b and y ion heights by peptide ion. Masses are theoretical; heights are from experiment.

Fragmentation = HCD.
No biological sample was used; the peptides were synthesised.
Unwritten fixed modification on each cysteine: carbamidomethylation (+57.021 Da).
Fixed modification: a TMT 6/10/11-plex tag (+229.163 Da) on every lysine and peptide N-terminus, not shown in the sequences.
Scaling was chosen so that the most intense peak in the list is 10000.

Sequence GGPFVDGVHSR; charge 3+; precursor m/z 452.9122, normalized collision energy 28
175.119   600 y(1)
200.109   2000 y(3)²⁺
249.643   400 y(4)²⁺
262.151   1100 y(2)
278.154   3201 y(5)²⁺
335.667   1899 y(6)²⁺
344.213   5698 b(2)
385.201   1000 y(7)²⁺
399.210   3799 y(3)
441.266   400 b(3)
498.278   700 y(4)
548.293   200 b(9)²⁺
555.300   3601 y(5)
588.334   10000 b(4)
670.327   6001 y(6)
687.403   800 b(5)
769.395   900 y(7)
802.430   1000 b(6)
859.451   800 b(7)
916.464   200 y(8)
958.520   300 b(8)

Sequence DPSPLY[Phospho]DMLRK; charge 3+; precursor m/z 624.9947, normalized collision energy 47
266.692   300 y(2)²⁺
323.234   400 y(3)²⁺
345.197   10000 b(1)
376.276   3999 y(1)
388.754   3201 y(4)²⁺
442.250   800 b(2)
446.268   300 y(5)²⁺
529.282   4099 b(3)
532.377   200 y(2)
567.783   100 y(6)²⁺
626.335   100 b(4)
645.461   100 y(3)
672.851   1000 y(8)²⁺
739.419   800 b(5)
764.893   400 y(10)²⁺
776.501   400 y(4)
891.528   100 y(5)
1097.475   300 b(7)
1344.695   100 y(8)

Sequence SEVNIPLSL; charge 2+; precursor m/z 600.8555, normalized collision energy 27
132.102   200 y(1)
219.134   2000 y(2)
332.218   100 y(3)
429.271   4800 y(4)
446.245   200 b(2)
542.355   200 y(5)
545.313   200 b(3)
659.356   3101 b(4)
772.440   10000 b(5)
982.577   1400 b(7)

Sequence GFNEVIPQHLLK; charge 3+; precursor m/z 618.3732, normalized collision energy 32
287.192   200 b(1)
370.255   5898 y(4)²⁺
376.276   4199 y(1)
434.260   400 b(2)
482.811   9702 y(6)²⁺
489.360   9902 y(2)
539.353   800 y(7)²⁺
548.303   900 b(3)
588.887   100 y(8)²⁺
602.444   7100 y(3)
626.338   2100 b(9)²⁺
677.346   7002 b(4)
682.880   900 b(10)²⁺
739.503   4099 y(4)
776.414   10000 b(5)
867.561   700 y(5)
889.498   9800 b(6)
964.614   4099 y(6)
1077.698   100 y(7)
1114.609   1700 b(8)

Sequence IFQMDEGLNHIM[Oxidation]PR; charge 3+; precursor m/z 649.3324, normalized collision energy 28
175.119   526 y(1)
272.172   4736 y(2)
335.179   4211 y(5)²⁺
343.254   2632 b(1)
392.200   3684 y(6)²⁺
419.207   4736 y(3)
448.742   1578 y(7)²⁺
477.253   6841 y(8)²⁺
490.323   2106 b(2)
532.291   7368 y(4)
541.774   7368 y(9)²⁺
599.288   526 y(10)²⁺
618.381   6841 b(3)
669.350   5264 y(5)
707.853   4736 b(10)²⁺
749.422   2632 b(4)
764.395   2632 b(11)²⁺
783.393   5264 y(6)
802.371   1053 y(13)²⁺
837.913   2632 b(12)²⁺
864.449   10000 b(5)
953.499   1053 y(8)
993.491   3157 b(6)
1050.513   5791 b(7)
1082.541   526 y(9)
1163.597   2106 b(8)
1197.568   526 y(10)
1277.640   3157 b(9)

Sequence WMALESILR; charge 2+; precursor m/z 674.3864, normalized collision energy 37
175.119   10000 y(1)
288.203   1000 y(2)
401.287   500 y(3)
416.250   5498 b(1)
488.319   5801 y(4)
547.290   3401 b(2)
617.362   1000 y(5)
618.327   5698 b(3)
730.446   1600 y(6)
731.411   4900 b(4)
801.483   3601 y(7)
860.454   5898 b(5)
932.523   7202 y(8)
947.486   7798 b(6)
1060.570   1899 b(7)
1173.654   1899 b(8)

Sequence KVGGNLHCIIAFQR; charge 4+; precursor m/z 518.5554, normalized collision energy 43
175.119   1300 y(1)
294.218   300 b(1)²⁺
303.178   300 y(2)
343.752   200 b(2)²⁺
372.263   300 b(3)²⁺
388.913   500 b(7)³⁺
400.773   1100 b(4)²⁺
442.257   400 b(8)³⁺
450.246   500 y(3)
457.795   10000 b(5)²⁺
514.337   4199 b(6)²⁺
521.283   1400 y(4)
582.866   500 b(7)²⁺
587.428   100 b(1)
634.367   1500 y(5)
747.451   800 y(6)
907.482   800 y(7)
914.582   500 b(5)
1027.666   100 b(6)